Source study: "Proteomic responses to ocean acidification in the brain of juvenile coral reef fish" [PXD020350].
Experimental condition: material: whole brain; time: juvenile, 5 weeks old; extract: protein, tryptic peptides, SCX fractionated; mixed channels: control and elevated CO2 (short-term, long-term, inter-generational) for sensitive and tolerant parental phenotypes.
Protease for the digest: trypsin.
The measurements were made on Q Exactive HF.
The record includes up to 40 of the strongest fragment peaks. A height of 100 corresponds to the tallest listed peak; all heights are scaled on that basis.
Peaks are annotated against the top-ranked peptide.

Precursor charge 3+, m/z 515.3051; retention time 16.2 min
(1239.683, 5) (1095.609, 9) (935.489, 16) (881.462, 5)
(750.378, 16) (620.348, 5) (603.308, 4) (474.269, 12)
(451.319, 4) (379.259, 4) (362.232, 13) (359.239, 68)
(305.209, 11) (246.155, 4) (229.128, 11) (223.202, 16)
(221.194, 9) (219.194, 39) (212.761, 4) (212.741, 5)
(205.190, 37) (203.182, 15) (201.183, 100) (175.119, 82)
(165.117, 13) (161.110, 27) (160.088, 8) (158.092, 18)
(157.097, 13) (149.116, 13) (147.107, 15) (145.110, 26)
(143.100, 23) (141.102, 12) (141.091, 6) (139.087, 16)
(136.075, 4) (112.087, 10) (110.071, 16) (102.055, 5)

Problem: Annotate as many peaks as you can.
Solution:
175.119	y1
246.155	y2
359.239	y3
474.269	y4
603.308	y5
750.378	y6
362.232	b1
158.092	y1-NH3
229.128	y2-NH3
102.055	imm E
112.087	imm R-NH3
305.209	tag ion

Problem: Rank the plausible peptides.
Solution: (itraq8)-GK(itraq8)FEDLAR (confidence 99%)

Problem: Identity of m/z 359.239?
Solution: The peak at m/z 359.239 comes from y3, that is, the last 3 residues (LAR), charge 1+.